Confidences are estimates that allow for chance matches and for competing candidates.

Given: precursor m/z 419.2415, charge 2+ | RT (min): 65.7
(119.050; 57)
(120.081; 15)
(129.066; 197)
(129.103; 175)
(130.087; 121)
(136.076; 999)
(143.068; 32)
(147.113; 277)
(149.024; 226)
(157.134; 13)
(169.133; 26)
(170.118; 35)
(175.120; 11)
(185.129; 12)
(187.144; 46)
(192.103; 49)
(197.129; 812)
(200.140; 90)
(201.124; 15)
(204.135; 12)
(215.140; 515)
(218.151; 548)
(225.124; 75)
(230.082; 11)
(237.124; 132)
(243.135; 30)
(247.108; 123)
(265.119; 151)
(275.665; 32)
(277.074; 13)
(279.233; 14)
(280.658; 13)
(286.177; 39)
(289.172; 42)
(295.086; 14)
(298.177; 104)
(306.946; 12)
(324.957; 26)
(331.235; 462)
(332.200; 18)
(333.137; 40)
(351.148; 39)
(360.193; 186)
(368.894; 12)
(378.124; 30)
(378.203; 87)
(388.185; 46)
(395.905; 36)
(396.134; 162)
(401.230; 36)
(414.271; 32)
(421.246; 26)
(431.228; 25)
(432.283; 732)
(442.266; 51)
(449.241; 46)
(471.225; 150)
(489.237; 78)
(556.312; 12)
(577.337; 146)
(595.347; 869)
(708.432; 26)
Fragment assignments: 136.076 [imm Y] | 595.347 [y5+] | 432.283 [y4+] | 218.151 [y2+] | 215.140 [a2+] | 331.235 [y3+] | 147.113 [y1+] | 129.103 [y1-H2O+] | 265.119 [internal-YT] | 577.337 [y5-H2O+] | 237.124 [internal-YT-CO] | 247.108 [internal-YT-H2O] | 130.087 [y1-NH3+] | 298.177 [y5++] | 200.140 [y2-H2O+] | 378.203 [a3+] | 489.237 [b4-H2O+] | 225.124 [b2-H2O+] | 388.185 [b3-H2O+] | 449.241 [internal-YTLA] | 289.172 [y5-H2O++] | 286.177 [internal-TLA] | 414.271 [y4-H2O+] | 243.135 [b2+] | 708.432 [y6+] | 201.124 [y2-NH3+] | 157.134 [internal-LA-CO] | 185.129 [internal-LA]
Candidates:
* EIYTLAK (prob. 99%)
PTMs: none | Theoretical neutral mass: 836.4644 Da | Precursor error: +4.9 ppm | Matched intensity: 71% | Bonds covered: 6 of 6 | Species: Homo sapiens | Precursor neutral mass: 836.468 Da

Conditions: Origin (species): Homo sapiens. Protein digestion was performed with trypsin. Fragmentation = HCD.